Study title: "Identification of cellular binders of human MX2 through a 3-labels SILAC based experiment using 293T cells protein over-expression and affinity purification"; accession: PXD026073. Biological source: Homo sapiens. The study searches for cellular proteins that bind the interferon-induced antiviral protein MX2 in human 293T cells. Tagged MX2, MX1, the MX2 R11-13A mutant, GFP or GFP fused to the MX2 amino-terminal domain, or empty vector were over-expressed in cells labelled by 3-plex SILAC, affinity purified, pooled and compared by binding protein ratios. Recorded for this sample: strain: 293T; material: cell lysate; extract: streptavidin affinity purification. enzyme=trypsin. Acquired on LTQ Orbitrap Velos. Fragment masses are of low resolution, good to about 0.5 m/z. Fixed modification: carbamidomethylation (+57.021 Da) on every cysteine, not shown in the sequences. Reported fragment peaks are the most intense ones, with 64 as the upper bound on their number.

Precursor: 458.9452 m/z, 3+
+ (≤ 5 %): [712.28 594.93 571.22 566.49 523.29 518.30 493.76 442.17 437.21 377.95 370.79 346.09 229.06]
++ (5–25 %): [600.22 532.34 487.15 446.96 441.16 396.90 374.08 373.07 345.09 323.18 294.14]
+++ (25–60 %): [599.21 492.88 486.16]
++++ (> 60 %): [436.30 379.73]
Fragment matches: 294.14 is y2 +LR(+6) | 379.73 is y6++ | 436.30 is y7++ +L | 492.88 is y8++ +L | 594.93 is y10++ +GF | 370.79 is y6-H2O++ | 373.07 is b4-H2O | 486.16 is b5-H2O | 599.21 is b6-H2O | 532.34 is b10-H2O++ | 323.18 is y5++ or y8-H2O+++ | 374.08 is b4-H2O M+1 | 487.15 is b5-H2O M+1 | 600.22 is b6-H2O M+1
First choice: EGGFLLLHTLLR(+6) [0.99]
PTMs: a heavy SILAC label on R12
Calculated mass: 1373.8126 Da
Error: +0.8 ppm
Explained intensity: 86%
Cleavages seen: 5 of 11
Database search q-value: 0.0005
Protein's organism: Homo sapiens
Observed mass: 1373.814 Da
Order not fixed by the main ion series: E1-G2, G3-F4, L7-L10, L11-R12